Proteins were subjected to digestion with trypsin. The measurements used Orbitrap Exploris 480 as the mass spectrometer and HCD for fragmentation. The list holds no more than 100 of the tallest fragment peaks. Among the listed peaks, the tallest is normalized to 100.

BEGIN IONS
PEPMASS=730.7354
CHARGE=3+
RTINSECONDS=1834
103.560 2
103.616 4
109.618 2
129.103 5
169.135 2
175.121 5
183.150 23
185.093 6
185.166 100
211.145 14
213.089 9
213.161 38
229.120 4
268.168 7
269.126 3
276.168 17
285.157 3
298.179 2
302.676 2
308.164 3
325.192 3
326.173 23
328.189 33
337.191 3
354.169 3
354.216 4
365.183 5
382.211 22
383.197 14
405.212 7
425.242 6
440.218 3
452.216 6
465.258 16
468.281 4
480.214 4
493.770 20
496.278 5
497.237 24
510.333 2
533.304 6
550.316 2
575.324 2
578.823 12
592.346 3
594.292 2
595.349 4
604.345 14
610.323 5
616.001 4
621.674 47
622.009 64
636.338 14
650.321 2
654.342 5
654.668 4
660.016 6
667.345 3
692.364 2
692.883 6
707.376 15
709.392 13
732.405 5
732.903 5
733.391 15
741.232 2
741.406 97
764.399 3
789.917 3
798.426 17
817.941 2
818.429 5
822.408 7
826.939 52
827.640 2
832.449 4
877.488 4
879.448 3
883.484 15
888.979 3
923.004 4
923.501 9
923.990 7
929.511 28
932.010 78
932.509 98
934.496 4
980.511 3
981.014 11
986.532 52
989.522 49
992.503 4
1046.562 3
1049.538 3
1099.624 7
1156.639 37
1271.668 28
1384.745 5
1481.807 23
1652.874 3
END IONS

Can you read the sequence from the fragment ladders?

At charge 3+, a precursor m/z of 730.7354 gives a neutral mass of 2189.184 Da.

We read the y series from the C-terminus, starting from water plus a proton (19.018):
y1 175.121: +156.103 = R
y2 276.168: +101.047 = T
y3 405.212: +129.044 = E
y4 533.304: +128.092 = K
y5 604.345: +71.041 = A
y6 733.391: +129.046 = E
y8 929.511: +196.120 = a gap that could be P + V
y9 986.532: +57.021 = G
y10 1099.624: +113.092 = L/I
y11 1156.639: +57.015 = G
y12 1271.668: +115.029 = D
y13 1384.745: +113.077 = L/I
y14 1481.807: +97.062 = P
y16 1652.874: +171.067 = a gap that could be G + N
The whole peptide (MH+) lies 537.32 above the last y ion, matching an unresolved gap

b series, read from the N-terminus, starting from a proton (1.007):
b2 213.161: +212.154 = a gap that could be L/I + V
b3 328.189: +115.028 = D
b4 425.242: +97.053 = P
b6 595.349: +170.107 = a gap that could be A + V, or G + L/I
b7 709.392: +114.043 = N

Between the cleavages of b 425.242 and y 1652.874, by the precursor mass: 113.08 = L/I
Between the cleavages of b 595.349 and y 1652.874, by the precursor mass: 57.02 = G

These steps get as far as [212.154 Da]DPLGNPLDGLG[196.120 Da]EAKETR, leaving the gaps open. I and L are not distinguished.

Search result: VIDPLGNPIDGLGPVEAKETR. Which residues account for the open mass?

- VI: calculated 212.152, observed 212.154
- PV: calculated 196.121, observed 196.120
Whole peptide: calculated 2189.169 Da, measured 2189.184.

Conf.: 0.99
Marked peaks:
185.166: a2
932.509: y18^2+ isotope
741.406: y14^2+
932.010: y18^2+
622.009: y18^3+ isotope
986.532: y9
826.939: y16^2+
989.522: y19^2+
621.674: y18^3+
213.161: b2
1156.639: y11
328.189: b3
929.511: y8
1271.668: y12
326.173: int(IDP)
1481.807: y14
183.150: int(PL-CO)
382.211: int(PLGN)
493.770: y9^2+
798.426: y15^2+
276.168: y2
465.258: y8^2+
883.484: y17^2+
733.391: y6
383.197: int(DPLG)
604.345: y5
636.338: y12^2+
211.145: int(PL)
709.392: b7
578.823: y11^2+
981.014: y19-NH3^2+
923.501: y18-NH3^2+
213.089: int(DP)
405.212: y3
1099.624: y10
268.168: int(PLG)
533.304: y4
660.016: y19^3+
692.883: y13^2+
185.093: int(DP-CO)
425.242: b4
175.121: y1
732.903: y14-H2O^2+ isotope
818.429: y16-NH3^2+
732.405: y14-H2O^2+
1384.745: y13
496.278: int(PIDGL)
923.004: y18-H2O^2+
229.120: int(ID)
595.349: b6
592.346: int(PLGNPI)
789.917: y15-NH3^2+
980.511: y19-H2O^2+
269.126: int(GNP)
285.157: int(LGN)
1652.874: y16
325.192: int(NPI)
440.218: int(NPID)
550.316: y10^2+
692.364: b7-NH3
817.941: y16-H2O^2+
302.676: y5^2+